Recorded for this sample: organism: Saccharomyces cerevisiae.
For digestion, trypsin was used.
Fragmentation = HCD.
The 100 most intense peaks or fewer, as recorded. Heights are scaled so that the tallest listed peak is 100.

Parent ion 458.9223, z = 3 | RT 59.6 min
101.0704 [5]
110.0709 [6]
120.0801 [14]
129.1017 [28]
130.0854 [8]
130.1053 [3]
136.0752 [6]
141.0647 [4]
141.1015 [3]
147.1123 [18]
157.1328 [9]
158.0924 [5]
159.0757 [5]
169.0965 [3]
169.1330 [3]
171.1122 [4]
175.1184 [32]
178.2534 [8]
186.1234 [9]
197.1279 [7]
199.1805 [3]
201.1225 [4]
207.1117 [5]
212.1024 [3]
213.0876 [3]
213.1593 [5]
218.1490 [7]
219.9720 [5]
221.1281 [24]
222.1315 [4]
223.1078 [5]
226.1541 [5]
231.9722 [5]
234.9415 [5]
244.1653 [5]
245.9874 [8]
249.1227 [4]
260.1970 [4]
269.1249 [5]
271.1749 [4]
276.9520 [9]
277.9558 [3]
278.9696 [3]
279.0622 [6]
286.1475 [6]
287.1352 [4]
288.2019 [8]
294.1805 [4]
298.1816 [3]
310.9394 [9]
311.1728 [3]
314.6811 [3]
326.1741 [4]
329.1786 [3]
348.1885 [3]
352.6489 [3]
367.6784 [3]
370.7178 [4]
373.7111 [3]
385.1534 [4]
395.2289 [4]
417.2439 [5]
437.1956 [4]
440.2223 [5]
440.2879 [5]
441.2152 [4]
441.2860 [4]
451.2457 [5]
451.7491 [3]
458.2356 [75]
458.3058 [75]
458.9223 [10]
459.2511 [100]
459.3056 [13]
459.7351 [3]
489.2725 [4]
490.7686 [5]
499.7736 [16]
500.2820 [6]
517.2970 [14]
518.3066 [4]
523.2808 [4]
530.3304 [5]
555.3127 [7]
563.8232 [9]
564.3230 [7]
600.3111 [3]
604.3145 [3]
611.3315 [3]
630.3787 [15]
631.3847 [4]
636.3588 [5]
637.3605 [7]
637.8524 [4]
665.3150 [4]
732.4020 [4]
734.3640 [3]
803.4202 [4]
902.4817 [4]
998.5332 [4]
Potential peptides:
* TFKPHQLQTFK [0.99]
Modifications: none | Theoretical neutral mass: 1373.7456 Da | Error: -0.4 ppm | Matched intensity: 25% | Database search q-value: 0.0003 | Order not shown by the fragments: none
Fragment matches: Imm-Q at 101.0704, Imm-H at 110.0709, Imm-F at 120.0801, y_1-H2O at 129.1017, y_1-NH3 at 130.0854, y_1-H2O iso1 at 130.1053, y_1 at 147.1123, a_2 at 221.1281, a_2 iso1 at 222.1315, b_2 at 249.1227, y_2 at 294.1805, y_6-H2O++ at 373.7111, y_3 at 395.2289, y_7++ at 451.2457, y_7++ iso1 at 451.7491, p+++ at 458.9223, b_8++ at 490.7686, y_8++ at 499.7736, y_4 at 523.2808, y_9-NH3++ at 555.3127, y_9++ at 563.8232, y_9++ iso1 at 564.3230, int(PHQLQ) at 604.3145, b_5 at 611.3315, y_5 at 636.3588, y_10++ at 637.3605, y_8 at 998.5332